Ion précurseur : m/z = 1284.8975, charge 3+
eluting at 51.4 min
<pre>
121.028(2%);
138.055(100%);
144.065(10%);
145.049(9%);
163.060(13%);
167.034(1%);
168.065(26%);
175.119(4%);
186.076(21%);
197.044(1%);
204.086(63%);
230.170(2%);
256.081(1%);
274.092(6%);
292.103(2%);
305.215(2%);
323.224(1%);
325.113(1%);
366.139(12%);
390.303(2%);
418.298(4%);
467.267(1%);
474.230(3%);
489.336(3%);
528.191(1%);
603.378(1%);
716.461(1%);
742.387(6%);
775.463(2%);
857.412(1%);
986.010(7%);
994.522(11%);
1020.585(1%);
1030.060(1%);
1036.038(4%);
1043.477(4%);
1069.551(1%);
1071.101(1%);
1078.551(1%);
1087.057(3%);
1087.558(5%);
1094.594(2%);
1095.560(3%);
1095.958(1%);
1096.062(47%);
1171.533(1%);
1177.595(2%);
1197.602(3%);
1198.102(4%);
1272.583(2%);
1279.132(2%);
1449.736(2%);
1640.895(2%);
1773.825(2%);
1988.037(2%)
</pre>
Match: [+304.2071]-LANLTQGEDQYYLR, glycosylated (about 1865 Da of glycan, composition uncertain)
P(correct): 0.90
Observed mass: 3851.671 Da
Peaks accounted for: HexNAc fragment oxonium at 138.055 | HexNAc fragment oxonium at 144.065 | HexNAc-2H2O oxonium at 168.065 | y1+ at 175.119 | HexNAc-H2O oxonium at 186.076 | HexNAc oxonium at 204.086 | whole tag at 305.215 | HexHexNAc oxonium at 366.139 | a1+ at 390.303 | b1+ at 418.298 | b2+ at 489.336 | Hex2HexNAc oxonium at 528.191 | b3+ at 603.378 | b4+ at 716.461 | y5+ at 742.387 | y6+ at 857.412 | Y0++ at 994.522 | y8+ at 1043.477 | Y1++ at 1096.062 | y9+ at 1171.533 | Y2++ at 1197.602 | Y2++ M+1 at 1198.102 | y10+ at 1272.583 | Y0+ at 1988.037

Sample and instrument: Species of origin: Homo sapiens. Recorded for this sample: material: aortic valve leaflet; extract: guanidine HCl extract, glycopeptide enriched (HILIC-Z); multiplexed groups: control valve, noncalcified and calcified regions of diseased valve, pooled reference. Peptides were generated by digestion with trypsin. Acquisition details: instrument Orbitrap Ascend, fragmentation HCD.